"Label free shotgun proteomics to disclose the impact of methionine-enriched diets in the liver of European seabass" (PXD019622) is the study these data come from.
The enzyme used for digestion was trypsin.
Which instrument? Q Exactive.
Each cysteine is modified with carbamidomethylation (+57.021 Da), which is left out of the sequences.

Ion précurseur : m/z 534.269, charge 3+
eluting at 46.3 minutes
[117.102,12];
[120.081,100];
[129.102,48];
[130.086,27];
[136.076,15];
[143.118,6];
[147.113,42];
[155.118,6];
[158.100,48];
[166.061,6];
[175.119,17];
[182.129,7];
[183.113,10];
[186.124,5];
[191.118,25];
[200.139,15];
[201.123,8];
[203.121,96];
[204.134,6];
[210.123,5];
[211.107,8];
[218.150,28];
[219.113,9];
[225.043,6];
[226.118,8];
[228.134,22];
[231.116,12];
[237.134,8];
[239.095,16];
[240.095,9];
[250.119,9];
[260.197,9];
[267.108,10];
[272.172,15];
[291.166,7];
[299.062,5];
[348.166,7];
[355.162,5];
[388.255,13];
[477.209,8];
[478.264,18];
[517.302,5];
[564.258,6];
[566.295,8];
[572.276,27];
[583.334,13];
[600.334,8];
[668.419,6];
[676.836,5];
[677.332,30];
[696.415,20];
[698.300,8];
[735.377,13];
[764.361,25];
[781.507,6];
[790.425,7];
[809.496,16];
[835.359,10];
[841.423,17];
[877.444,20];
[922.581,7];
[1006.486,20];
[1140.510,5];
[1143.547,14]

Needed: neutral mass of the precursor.
The value is 1599.785 Da, the product of (m/z − 1.00728) and 3.

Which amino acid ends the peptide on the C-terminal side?
K = lysine.

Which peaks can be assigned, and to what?
y1	147.113
y2	218.150
y4	388.255
y5	517.302
y6	677.332
y7	764.361
y8	877.444
y9	1006.486
y10	1143.547
y10^2	572.276
y13^2	735.377
b2	231.116
y1-H2O	129.102
y1-NH3	130.086
y2-H2O	200.139
y2-NH3	201.123
y12-H2O^2	676.836
a2	203.121

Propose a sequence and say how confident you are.
MVQVHELSCEGIAK
Estimated confidence: probable